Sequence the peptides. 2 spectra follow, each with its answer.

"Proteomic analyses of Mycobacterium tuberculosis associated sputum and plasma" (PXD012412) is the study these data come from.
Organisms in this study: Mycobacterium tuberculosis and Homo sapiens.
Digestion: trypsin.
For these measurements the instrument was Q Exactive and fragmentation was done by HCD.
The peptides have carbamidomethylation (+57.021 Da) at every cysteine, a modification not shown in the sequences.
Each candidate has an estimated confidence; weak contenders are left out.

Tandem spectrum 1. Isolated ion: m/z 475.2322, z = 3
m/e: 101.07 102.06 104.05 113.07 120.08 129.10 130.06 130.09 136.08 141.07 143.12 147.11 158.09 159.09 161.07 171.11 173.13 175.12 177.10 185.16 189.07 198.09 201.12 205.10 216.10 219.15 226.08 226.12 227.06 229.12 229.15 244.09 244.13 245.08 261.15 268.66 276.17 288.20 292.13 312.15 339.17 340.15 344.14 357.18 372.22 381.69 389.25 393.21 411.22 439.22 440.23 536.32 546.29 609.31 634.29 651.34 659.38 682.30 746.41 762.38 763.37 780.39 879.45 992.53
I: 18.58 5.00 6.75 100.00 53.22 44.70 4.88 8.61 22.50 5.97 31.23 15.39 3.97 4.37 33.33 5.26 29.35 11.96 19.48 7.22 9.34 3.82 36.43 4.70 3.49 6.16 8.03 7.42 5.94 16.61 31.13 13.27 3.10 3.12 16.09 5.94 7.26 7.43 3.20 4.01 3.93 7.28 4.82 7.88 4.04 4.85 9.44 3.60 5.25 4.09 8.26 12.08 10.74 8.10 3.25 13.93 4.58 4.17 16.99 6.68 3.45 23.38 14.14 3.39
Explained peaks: {"147.11": "y_1 +K", "261.15": "y_2 +N", "389.25": "y_3 +K", "536.32": "y_4 +F", "268.66": "y_4(2+)", "651.34": "y_5 +D", "780.39": "y_6 +E", "879.45": "y_7 +V", "440.23": "y_7(2+)", "992.53": "y_8 +L", "189.07": "b_2 +GM", "129.10": "y_1-H2O", "130.09": "y_1-NH3", "244.13": "y_2-NH3", "372.22": "y_3-NH3", "762.38": "y_6-H2O", "763.37": "y_6-NH3", "381.69": "y_6-H2O(2+)", "609.31": "y_10-H2O(2+)", "161.07": "a_2", "344.14": "int. VED", "357.18": "int. QDL", "101.07": "imm(Q)", "102.06": "imm(E)", "104.05": "imm(M)", "120.08": "imm(F)"}
Interpretation: GMQDLVEDFKNK, 99%
Formula: C61H98N16O21S
Protein: Keratin, type II cytoskeletal 6A (KRT6A, P02538)

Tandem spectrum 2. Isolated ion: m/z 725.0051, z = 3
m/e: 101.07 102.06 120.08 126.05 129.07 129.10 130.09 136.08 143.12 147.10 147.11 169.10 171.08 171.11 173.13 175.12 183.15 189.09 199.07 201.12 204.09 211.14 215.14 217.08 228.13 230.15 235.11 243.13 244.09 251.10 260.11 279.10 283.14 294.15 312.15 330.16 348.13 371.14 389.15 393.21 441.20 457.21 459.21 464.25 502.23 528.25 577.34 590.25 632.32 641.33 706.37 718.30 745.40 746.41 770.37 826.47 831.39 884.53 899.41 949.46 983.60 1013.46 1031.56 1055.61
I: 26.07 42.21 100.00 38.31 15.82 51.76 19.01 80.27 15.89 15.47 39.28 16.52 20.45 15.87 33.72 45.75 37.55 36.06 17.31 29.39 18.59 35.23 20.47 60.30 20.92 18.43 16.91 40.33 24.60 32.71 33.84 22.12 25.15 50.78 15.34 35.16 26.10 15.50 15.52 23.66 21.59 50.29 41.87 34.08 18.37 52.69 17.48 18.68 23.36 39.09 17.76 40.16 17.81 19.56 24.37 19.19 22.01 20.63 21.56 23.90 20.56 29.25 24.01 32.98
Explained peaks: {"147.11": "y_1 +K", "294.15": "y_2 +M[+15.9949]", "457.21": "y_3 +Y", "528.25": "y_4 +A", "641.33": "y_5 +L", "770.37": "y_6 +E", "899.41": "y_7 +E", "1013.46": "y_8 +N", "217.08": "b_2 +TD", "330.16": "b_3 +L", "459.21": "b_4 +E", "590.25": "b_5 +M", "718.30": "b_6 +Q", "831.39": "b_7 +I", "129.10": "y_1-H2O", "130.09": "y_1-NH3", "230.15": "y_2-CH4SO", "393.21": "y_3-CH4SO", "464.25": "y_4-CH4SO", "706.37": "y_6-CH4SO", "949.46": "y_8-CH4SO", "199.07": "b_2-H2O", "312.15": "b_3-H2O", "441.20": "b_4-H2O", "189.09": "a_2", "371.14": "int. EMQ-H2O", "389.15": "int. EMQ", "502.23": "int. LEMQ", "101.07": "imm(Q)", "102.06": "imm(E)", "136.08": "imm(Y)"}
Interpretation: TDLEMQIESLNEELAYM[+15.9949]K, 99%
Formula: C92H149N21O35S2